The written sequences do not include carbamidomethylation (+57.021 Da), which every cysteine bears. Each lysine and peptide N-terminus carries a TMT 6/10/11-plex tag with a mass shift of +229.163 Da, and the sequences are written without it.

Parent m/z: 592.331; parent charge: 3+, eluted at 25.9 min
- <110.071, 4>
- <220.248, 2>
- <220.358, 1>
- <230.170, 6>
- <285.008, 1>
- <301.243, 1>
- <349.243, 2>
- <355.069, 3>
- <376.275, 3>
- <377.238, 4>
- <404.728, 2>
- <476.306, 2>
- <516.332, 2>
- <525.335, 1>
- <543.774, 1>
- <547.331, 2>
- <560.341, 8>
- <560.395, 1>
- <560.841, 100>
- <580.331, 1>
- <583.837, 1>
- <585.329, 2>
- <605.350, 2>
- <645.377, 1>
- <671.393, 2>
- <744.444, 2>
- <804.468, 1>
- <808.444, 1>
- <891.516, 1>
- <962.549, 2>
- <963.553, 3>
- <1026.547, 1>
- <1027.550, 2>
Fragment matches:
immonium H	110.071
intact tag	230.170
y1	376.275
b5++	404.728
b7++	543.774
y3	560.395
b4	671.393
y5	804.468
b5	808.444
Peptide call: LAEQHYDEALK 85%
Mods: only the fixed ones; Molecular formula: C74[13C]8H129N17[15N]2O24; Calculated mass: 1773.9667 Da; Cleavages seen: 6 of 10; Peptide ends: one end was not made by the enzyme

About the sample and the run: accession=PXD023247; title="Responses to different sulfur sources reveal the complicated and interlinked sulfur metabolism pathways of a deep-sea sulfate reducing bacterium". Biological source: Oceanidesulfovibrio marinus. Sample details: run type: fraction series; strain: CS1; material: cells. The proteins underwent trypsin digestion. Precursors were fragmented using HCD; instrument: Q Exactive Plus.